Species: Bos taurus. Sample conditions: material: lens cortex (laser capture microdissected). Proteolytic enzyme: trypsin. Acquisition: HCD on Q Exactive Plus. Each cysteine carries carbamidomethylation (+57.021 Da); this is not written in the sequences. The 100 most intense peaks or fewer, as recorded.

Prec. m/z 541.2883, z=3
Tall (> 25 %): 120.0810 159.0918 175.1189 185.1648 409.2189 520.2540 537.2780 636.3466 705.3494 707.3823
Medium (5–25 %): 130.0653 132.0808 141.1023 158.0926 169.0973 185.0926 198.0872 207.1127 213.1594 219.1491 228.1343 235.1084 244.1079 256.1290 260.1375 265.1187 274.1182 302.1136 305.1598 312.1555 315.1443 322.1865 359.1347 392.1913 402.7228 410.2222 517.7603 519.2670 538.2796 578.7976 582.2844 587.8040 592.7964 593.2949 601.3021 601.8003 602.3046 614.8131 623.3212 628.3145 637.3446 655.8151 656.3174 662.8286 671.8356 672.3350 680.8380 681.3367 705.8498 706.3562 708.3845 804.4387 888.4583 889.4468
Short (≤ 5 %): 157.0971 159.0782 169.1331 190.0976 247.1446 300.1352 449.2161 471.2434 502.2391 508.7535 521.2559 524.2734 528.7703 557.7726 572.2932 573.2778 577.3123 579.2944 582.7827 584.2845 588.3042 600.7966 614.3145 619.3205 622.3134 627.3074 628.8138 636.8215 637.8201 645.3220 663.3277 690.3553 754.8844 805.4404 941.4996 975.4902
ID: LVVFEQENFQGRR
Chance of being right: 99%
Modified residues: none
Calculated monoisotopic mass: 1620.8372 Da
Mass error: +3.6 ppm
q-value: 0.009
From protein: Beta-crystallin B1 (CRYBB1, P07318)
Taxon: Bos taurus
Residues the ladder does not order: Q6-R12
Peaks accounted for: 175.1189 [y1], 517.7603 [y8 2+], 582.2844 [y9 2+], 655.8151 [y10 2+], 705.3494 [y11 2+], 754.8844 [y12 2+], 213.1594 [b2], 158.0926 [y1-NH3], 508.7535 [y8-H2O 2+], 573.2778 [y9-H2O 2+], 185.1648 [a2], 120.0810 [immonium F], 582.7827 [y9 2+ isotope], 656.3174 [y10 2+ isotope], 705.8498 [y11 2+ isotope], 706.3562 [y11 2+ 2nd isotope]
Likely interfering peptide: EYRKPVDWGAASPAVQSFR/4 at m/z 541.78, with 322.1865 [y2], 409.2189 [y3], 449.2161 [b3], 537.2780 [y4], 577.3123 [b4], 636.3466 [y5], 707.3823 [y6], 804.4387 [y7], 888.4583 [b7]